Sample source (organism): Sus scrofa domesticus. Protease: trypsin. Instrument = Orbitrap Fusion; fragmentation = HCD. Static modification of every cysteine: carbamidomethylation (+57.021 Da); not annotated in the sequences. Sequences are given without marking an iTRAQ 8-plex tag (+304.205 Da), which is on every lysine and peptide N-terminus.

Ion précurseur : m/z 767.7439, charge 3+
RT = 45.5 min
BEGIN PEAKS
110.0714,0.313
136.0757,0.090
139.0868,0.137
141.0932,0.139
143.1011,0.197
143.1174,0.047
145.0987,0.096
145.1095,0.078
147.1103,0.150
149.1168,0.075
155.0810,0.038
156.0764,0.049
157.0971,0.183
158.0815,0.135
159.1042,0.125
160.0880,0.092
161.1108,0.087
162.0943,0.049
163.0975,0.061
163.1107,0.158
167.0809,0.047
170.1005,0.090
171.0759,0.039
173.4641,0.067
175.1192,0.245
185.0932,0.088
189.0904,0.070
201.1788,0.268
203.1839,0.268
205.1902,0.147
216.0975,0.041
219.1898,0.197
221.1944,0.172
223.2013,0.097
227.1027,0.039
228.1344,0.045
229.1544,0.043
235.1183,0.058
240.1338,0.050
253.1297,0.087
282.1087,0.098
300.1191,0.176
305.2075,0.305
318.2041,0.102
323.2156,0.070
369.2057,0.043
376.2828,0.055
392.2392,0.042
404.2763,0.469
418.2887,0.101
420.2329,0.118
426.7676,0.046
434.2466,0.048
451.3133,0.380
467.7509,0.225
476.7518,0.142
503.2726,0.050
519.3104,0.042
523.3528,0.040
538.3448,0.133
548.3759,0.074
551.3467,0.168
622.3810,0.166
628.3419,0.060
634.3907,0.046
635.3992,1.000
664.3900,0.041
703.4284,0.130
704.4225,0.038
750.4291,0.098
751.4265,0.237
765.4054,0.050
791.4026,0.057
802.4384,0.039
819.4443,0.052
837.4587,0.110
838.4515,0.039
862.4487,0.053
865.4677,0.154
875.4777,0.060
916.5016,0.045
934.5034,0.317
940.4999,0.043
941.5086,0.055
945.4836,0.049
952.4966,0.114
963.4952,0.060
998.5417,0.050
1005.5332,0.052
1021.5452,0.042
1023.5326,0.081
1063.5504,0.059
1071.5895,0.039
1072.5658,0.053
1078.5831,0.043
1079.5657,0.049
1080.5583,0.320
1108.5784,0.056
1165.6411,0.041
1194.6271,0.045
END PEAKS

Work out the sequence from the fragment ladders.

The precursor ion at m/z 767.7439 carries charge 3+, so its neutral mass is 2300.210 Da.

The y ions, taken from the C-terminus, build up from water plus a proton (19.018):
y1 451.3133: +432.2955 = K(+304.21)
y2 538.3448: +87.0315 = S
y3 635.3992: +97.0544 = P
y4 750.4291: +115.0299 = D
y5 837.4587: +87.0296 = S
y6 934.5034: +97.0447 = P
y7 1021.5452: +87.0418 = S
y8 1108.5784: +87.0332 = S
What is left from the last y ion to MH+: 1192.64 = residues left unassigned

b-ion ladder, read starting at the N-terminus, from a single proton (1.007):
b1 404.2763: +403.2690 = V with the terminal +304.21
b2 551.3467: +147.0704 = F
b3 622.3810: +71.0343 = A
b4 751.4265: +129.0455 = E
b5 865.4677: +114.0412 = N
b6 952.4966: +87.0289 = S
b7 1023.5326: +71.0360 = A
b8 1080.5583: +57.0257 = G

The complement of y 1108.5784 lies 113.09 from b 1080.5583: L/I

The matched sequence, VFAENSAGLSSPSDPSK, has a theoretical mass of 2300.211 Da. Telling L from I takes more than these masses.

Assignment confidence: near certain
Assigned peaks:
- internal SAG, 216.10
- internal PSD-H2O, 282.11
- internal PSD, 300.12
- y3^2+, 318.20
- a1, 376.28
- b1, 404.28
- y1, 451.31
- y6^2+, 467.75
- a2, 523.35
- y2, 538.34
- b2, 551.35
- b3, 622.38
- y3, 635.40
- y4, 750.43
- b4, 751.43
- y5-H2O, 819.44
- y5, 837.46
- b5, 865.47
- y6-H2O, 916.50
- y6, 934.50
- b6, 952.50
- b7-H2O, 1005.53
- y7, 1021.55
- b7, 1023.53
- b8-NH3, 1063.55
- b8, 1080.56
- y8, 1108.58